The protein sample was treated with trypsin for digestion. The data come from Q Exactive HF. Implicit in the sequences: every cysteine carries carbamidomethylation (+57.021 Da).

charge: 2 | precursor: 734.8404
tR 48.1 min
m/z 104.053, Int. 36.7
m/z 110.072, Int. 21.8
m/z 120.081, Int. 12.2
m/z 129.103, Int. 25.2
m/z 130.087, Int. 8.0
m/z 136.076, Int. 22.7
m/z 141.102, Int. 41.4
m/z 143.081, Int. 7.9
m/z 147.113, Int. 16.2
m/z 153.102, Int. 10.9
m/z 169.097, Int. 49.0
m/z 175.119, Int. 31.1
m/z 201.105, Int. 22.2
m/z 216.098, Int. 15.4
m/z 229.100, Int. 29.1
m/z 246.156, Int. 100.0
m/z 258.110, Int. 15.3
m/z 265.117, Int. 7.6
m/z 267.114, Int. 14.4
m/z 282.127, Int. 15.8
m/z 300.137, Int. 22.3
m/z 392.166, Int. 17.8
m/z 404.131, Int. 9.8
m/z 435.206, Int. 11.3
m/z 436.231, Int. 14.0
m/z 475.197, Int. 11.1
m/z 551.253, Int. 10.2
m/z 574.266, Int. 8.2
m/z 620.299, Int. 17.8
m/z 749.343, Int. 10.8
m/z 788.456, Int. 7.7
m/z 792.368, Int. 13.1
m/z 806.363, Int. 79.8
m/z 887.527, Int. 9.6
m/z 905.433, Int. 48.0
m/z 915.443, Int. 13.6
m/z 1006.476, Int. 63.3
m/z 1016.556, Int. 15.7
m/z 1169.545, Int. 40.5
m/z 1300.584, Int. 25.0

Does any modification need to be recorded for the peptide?
None to report.

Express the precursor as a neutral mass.
1467.666 Da, calculated as (m/z − 1.00728) × 2.

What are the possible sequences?
* APMYTVGETTGDAR (99%)

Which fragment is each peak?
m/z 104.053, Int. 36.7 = M immonium
m/z 110.072, Int. 21.8 = unknown
m/z 120.081, Int. 12.2 = unknown
m/z 129.103, Int. 25.2 = unknown
m/z 130.087, Int. 8.0 = unknown
m/z 136.076, Int. 22.7 = Y immonium
m/z 141.102, Int. 41.4 = a2
m/z 143.081, Int. 7.9 = unknown
m/z 147.113, Int. 16.2 = unknown
m/z 153.102, Int. 10.9 = unknown
m/z 169.097, Int. 49.0 = b2
m/z 175.119, Int. 31.1 = y1
m/z 201.105, Int. 22.2 = int(PM-CO)
m/z 216.098, Int. 15.4 = unknown
m/z 229.100, Int. 29.1 = int(PM)
m/z 246.156, Int. 100.0 = y2
m/z 258.110, Int. 15.3 = unknown
m/z 265.117, Int. 7.6 = int(YT)
m/z 267.114, Int. 14.4 = unknown
m/z 282.127, Int. 15.8 = b3-H2O
m/z 300.137, Int. 22.3 = b3
m/z 392.166, Int. 17.8 = int(PMY)
m/z 404.131, Int. 9.8 = unknown
m/z 435.206, Int. 11.3 = unknown
m/z 436.231, Int. 14.0 = unknown
m/z 475.197, Int. 11.1 = unknown
m/z 551.253, Int. 10.2 = unknown
m/z 574.266, Int. 8.2 = unknown
m/z 620.299, Int. 17.8 = y6
m/z 749.343, Int. 10.8 = y7
m/z 788.456, Int. 7.7 = unknown
m/z 792.368, Int. 13.1 = unknown
m/z 806.363, Int. 79.8 = y8
m/z 887.527, Int. 9.6 = unknown
m/z 905.433, Int. 48.0 = y9
m/z 915.443, Int. 13.6 = unknown
m/z 1006.476, Int. 63.3 = y10
m/z 1016.556, Int. 15.7 = unknown
m/z 1169.545, Int. 40.5 = y11
m/z 1300.584, Int. 25.0 = y12